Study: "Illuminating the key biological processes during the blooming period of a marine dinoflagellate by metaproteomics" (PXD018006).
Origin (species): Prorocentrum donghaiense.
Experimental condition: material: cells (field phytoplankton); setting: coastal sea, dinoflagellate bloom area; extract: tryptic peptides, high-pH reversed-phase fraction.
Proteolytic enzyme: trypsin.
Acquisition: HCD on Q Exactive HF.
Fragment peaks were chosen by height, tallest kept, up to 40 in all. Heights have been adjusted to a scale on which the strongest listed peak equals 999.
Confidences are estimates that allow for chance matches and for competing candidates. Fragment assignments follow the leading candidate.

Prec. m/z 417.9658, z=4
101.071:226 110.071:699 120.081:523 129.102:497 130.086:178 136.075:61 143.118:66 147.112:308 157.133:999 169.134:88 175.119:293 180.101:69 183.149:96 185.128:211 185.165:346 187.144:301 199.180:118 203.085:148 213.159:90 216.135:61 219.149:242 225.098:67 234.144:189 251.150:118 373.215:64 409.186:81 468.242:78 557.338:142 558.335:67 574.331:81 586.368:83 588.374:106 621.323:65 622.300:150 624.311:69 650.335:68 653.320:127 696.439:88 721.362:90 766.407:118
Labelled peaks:
immonium Q: 101.071
immonium H: 110.071
immonium F: 120.081
y_1-H2O: 129.102
y_1-NH3: 130.086
y_1: 147.112
a_2: 157.133
b_2: 185.128
y_2-H2O: 216.135
int SH: 225.098
y_2: 234.144
int HL: 251.150
y_4: 468.242
y_6: 653.320
y_7: 766.407
Possible peptides:
#1 AIQGATSHHLGQSFSK, probability 90%
Formula: C72H113N23O23
Theoretical neutral mass: 1667.8380 Da
Intensity explained: 59%
Cleavages seen: 6 of 15
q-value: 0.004
From protein: proline--tRNA ligase (PCOR1329_LOCUS45645, A0ABN9U7X3)
Location: 35-50
Measured neutral mass: 1667.834 Da